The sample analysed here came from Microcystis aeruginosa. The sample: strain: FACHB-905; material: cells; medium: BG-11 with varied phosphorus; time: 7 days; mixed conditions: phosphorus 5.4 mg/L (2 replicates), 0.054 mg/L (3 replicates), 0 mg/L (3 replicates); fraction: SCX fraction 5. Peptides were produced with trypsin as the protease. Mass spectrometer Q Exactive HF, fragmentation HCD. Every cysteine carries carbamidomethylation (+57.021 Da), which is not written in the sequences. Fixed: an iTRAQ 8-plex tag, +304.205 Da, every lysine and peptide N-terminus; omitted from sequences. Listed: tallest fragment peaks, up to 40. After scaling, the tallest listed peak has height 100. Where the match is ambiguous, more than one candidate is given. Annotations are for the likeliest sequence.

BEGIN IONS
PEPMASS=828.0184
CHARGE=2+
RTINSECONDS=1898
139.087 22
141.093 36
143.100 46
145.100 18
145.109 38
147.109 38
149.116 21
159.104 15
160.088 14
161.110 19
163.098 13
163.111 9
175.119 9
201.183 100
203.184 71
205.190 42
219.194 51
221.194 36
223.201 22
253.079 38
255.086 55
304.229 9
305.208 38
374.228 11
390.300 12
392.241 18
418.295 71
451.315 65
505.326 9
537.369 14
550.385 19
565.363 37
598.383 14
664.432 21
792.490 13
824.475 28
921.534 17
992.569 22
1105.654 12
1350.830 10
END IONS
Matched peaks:
m/z 451.32: y1
m/z 550.39: y2
m/z 418.30: b1
m/z 565.36: b2
m/z 664.43: b3
m/z 792.49: b4
m/z 921.53: b5
m/z 992.57: b6
m/z 1105.65: b7
m/z 390.30: a1
m/z 537.37: a2
Ranking:
1. LFVQEAIVK - 0.99
Modified residues: only the fixed ones | Calculated mass: 1654.0279 Da | Intensity explained: 26% | Cleavage: one end was not made by the enzyme | Residues whose order the peaks leave open: none